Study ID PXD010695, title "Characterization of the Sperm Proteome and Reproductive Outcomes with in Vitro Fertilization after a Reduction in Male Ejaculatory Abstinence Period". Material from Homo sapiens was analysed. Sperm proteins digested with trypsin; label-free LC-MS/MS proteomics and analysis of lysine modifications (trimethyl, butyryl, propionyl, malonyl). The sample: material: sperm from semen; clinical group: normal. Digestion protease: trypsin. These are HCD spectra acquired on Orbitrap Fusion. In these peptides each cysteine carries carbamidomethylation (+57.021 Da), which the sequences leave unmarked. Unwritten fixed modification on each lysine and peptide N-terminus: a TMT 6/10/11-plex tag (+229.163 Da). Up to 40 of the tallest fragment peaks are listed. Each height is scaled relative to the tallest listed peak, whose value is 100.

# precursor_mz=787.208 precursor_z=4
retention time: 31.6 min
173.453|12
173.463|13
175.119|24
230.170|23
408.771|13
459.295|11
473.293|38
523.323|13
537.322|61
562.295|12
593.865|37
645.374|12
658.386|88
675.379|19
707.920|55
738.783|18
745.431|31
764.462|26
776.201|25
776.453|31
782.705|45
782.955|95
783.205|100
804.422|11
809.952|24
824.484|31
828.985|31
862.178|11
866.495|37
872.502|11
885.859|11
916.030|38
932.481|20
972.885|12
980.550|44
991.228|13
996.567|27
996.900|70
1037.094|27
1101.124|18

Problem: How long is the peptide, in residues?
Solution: The peptide has 21 residues.

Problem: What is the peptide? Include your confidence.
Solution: KTQEQLEVLESLKQELATSQR [99%]

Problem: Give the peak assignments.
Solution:
y1 175.119
tag ion 230.170
b3 2+ 408.771
b4 2+ 473.293
b5 2+ 537.322
y5 562.295
b6 2+ 593.865
y9 2+ 645.374
b7 2+ 658.386
y6 675.379
b8 2+ 707.920
b13 3+ 738.783
y11 2+ 745.431
b9 2+ 764.462
precursor-H2O 4+ 782.705
precursor-NH3 4+ 782.955
precursor-NH3 4+ isotope 783.205
y7 804.422
y12 2+ 809.952
b15 3+ 824.484
b10 2+ 828.985
b16 3+ 862.178
y13 2+ 866.495
b11 2+ 872.502
b17 3+ 885.859
y14 2+ 916.030
y8 932.481
y15 2+ 980.550
b20 3+ 991.228
y16 2+ 1037.094
y17 2+ 1101.124

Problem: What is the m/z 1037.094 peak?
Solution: m/z 1037.094 is identified as y16 2+, representing the last 16 residues (LEVLESLKQELATSQR), charge 2+.

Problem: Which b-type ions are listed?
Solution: b3, b4, b5, b6, b7, b8, b9, b10, b11, b13, b15, b16, b17 and b20.

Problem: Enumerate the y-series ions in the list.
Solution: y1, y5, y6, y7, y8, y9, y11, y12, y13, y14, y15, y16 and y17.

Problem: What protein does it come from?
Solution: Huntingtin-interacting protein 1 (HIP1, O00291), residues 527 to 547.